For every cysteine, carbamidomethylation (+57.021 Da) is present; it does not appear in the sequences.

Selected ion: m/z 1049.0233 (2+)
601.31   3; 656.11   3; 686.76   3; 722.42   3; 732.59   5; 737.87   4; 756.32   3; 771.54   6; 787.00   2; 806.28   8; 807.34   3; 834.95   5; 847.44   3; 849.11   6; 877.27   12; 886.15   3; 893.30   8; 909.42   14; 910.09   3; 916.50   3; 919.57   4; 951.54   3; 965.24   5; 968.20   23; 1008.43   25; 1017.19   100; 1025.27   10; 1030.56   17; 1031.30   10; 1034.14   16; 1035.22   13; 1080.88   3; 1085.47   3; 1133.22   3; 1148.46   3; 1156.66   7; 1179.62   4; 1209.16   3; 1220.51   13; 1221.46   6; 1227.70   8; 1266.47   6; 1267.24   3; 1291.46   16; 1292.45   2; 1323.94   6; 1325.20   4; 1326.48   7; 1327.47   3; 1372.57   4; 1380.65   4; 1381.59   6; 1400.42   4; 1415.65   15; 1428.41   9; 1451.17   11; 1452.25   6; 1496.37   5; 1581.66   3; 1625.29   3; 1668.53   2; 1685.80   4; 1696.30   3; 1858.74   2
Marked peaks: 601.31 [y(5)] | 806.28 [b(7)] | 807.34 [b(7) iso1] | 877.27 [b(8)] | 1220.51 [y(11)] | 1221.46 [y(11) iso1] | 1291.46 [y(12)] | 1292.45 [y(12) iso1] | 1326.48 [b(12)] | 1327.47 [b(12) iso1] | 1685.80 [y(15)]
Ranked matches:
- (+26)-SQAVQEHASTNM(ox)GLEAIIR 85%
Monoisotopic mass: 2096.0321 Da
Precursor error: -0.0 ppm
Matched intensity: 15%
Bond coverage: 5 of 18
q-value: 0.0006
Taxon: Homo sapiens
Measured neutral mass: 2096.032 Da

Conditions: The sample was prepared from Homo sapiens. Sample conditions: strain: MCF-7; material: cells; extract: immunoprecipitate, in-gel trypsin digest. Digested with trypsin. Fragment m/z values are accurate only to about 0.5.